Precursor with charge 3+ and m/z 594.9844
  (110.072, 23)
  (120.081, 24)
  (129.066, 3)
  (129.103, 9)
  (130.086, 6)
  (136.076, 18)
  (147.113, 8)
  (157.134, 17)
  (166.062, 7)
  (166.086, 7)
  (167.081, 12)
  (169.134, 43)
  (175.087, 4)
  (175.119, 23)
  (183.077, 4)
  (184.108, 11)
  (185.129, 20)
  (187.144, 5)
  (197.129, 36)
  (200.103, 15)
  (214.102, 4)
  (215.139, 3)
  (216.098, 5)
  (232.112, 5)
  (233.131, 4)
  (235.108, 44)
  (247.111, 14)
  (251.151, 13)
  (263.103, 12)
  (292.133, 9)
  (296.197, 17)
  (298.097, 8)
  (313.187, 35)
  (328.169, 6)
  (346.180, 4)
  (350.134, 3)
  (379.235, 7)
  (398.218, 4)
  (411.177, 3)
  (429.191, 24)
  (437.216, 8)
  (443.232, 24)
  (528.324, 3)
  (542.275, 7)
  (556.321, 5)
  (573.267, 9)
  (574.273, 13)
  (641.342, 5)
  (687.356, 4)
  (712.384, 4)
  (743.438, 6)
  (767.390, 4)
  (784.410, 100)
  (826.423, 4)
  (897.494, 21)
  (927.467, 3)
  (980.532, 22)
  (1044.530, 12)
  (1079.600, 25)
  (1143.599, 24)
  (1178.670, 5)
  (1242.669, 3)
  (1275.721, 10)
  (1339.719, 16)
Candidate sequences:
#1 IAQMPVVM[Oxidation]IPIHFDR 99%
Mods: oxidation on M8 | Error: -0.4 ppm | Cleavages seen: 12 of 14 | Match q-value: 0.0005 | Neutral mass: 1781.931 Da | Residues the ladder does not order: I1-A2, F13-D14
Peak labels: Imm-H = 110.072 | Imm-F = 120.081 | a2+ = 157.134 | int(PV-CO) = 169.134 | y1+ = 175.119 | b2+ = 185.129 | int(PV) = 197.129 | int(AQ) = 200.103 | int(FD-CO) = 235.108 | int(VM[Oxidation]) = 247.111 | int(IH) = 251.151 | int(FD) = 263.103 | int(PVV) = 296.197 | b3+ = 313.187 | int(MPV) = 328.169 | int(VVM[Oxidation]) = 346.180 | int(IHF) = 398.218 | y3+ = 437.216 | int(PVVM[Oxidation]) = 443.232 | int(PVVM[Oxidation]I) = 556.321 | y4+ = 574.273 | y5+ = 687.356 | y6-NH3+ = 767.390 | y6+ = 784.410 | y14-H2O++ = 826.423 | y7+ = 897.494 | y8-CH4SO+ = 980.532 | y8+ = 1044.530 | y9-CH4SO+ = 1079.600 | y9+ = 1143.599 | y10-CH4SO+ = 1178.670 | y10+ = 1242.669 | y11-CH4SO+ = 1275.721 | y11+ = 1339.719

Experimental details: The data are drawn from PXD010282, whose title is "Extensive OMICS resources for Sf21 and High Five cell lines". The study's record names Spodoptera frugiperda and Trichoplusia ni. Sample conditions: strain: Sf21; material: cells; extract: tryptic peptides, high pH reversed-phase prefractionated; method: MaxQuant Andromeda peak list, HCD FTMS. enzyme=trypsin. Fragment peaks have been charge-reduced to 1+ wherever their charge could be determined.